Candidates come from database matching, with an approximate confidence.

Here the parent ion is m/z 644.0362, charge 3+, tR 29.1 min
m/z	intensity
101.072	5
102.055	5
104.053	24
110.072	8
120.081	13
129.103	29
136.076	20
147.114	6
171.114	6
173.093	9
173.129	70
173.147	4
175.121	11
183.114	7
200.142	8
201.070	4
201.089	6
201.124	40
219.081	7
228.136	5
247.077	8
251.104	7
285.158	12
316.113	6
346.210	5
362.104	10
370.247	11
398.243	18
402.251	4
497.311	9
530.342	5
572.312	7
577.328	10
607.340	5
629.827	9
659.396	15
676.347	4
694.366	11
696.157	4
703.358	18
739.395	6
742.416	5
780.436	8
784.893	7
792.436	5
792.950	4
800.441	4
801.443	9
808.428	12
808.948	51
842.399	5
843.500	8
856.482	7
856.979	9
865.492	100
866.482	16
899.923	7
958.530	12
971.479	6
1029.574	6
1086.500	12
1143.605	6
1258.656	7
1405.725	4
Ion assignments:
- y16++, 865.49
- a2+, 173.13
- y15++, 808.95
- b2+, 201.12
- y1-H2O+, 129.10
- immonium M, 104.05
- y16+++, 577.33
- y16-NH3++, 856.98
- y14++, 780.44
- b2-H2O+, 183.11
- y16-H2O++, 856.48
- int. LG, 171.11
- b11+, 1143.61
- y1+, 147.11
- immonium Q, 101.07
- immonium E, 102.06
- y3+, 346.21
- int. LGG, 228.14
- b15++, 792.95
- y15-NH3++, 800.44
Likeliest peptide: TVLGGADREMLKSLLAQK
Estimated probability: 0.90
Alternatives: none
Modified residues: none | Matched intensity: 52% | Backbone bonds with an ion: 6 of 17 | Protein match: uroporphyrinogen-III C-methyltransferase (DEACI_2418, A0A8S0X5L2) | Residues: 415-432 | Taxon: Acididesulfobacillus acetoxydans | Precursor neutral mass: 1929.087 Da
Probable co-eluting peptide: MDDYFDNADAIEKNLR (3+), giving y1+ 175.12, b2+ 247.08, b3+ 362.10, y3+ 402.25, y4+ 530.34, y9+ 1029.57

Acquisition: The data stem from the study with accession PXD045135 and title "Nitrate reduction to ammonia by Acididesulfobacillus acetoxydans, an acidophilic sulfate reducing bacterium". Taxon: Acididesulfobacillus acetoxydans. Sample conditions: strain: DSM 29876; material: cells; medium: anoxic basal medium with glycerol and yeast extract; time: mid-exponential phase; treatment: sulfate as electron acceptor (20 mM sulfate). The sample was digested using trypsin. Instrument and fragmentation method: Orbitrap Exploris 480, HCD.